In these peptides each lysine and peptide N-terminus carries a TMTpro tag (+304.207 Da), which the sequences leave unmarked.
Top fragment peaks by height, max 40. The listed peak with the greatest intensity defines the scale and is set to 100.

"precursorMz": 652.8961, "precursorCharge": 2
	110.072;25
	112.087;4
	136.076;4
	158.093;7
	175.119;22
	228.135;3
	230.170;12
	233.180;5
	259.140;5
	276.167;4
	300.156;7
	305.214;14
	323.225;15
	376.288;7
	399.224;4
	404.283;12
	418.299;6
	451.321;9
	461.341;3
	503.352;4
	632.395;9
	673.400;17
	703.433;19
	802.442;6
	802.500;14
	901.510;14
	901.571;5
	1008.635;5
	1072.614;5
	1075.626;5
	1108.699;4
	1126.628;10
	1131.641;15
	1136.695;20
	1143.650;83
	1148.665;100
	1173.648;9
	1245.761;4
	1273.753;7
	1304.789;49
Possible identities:
- VVEAVVQTR [confident, 99%]
Elemental formula: C51[13C]7H102N14[15N]2O17 | Mass error: -0.6 ppm | Bonds covered: 8 of 8 | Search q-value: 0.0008 | Order taken from the database: none
Labelled peaks: y1 175.119 | y2 276.167 | y6 673.400 | y7 802.442 | y8 901.510 | b1 404.283 | b2 503.352 | b3 632.395 | b4 703.433 | b5 802.500 | b6 901.571 | y1-17 158.093 | y2-17 259.140 | a1 376.288 | precursor 1304.789 | internal VEA 300.156 | internal VEAV 399.224 | imm R-17 112.087 | cleaved tag 305.214

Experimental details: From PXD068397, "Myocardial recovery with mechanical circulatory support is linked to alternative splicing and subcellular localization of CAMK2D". Biological source: Homo sapiens. Proteolysis was carried out with trypsin. The instrument was Q Exactive HF-X. Peaks come from MaxQuant's processed lists, in which most multiply charged fragments are given as 1+.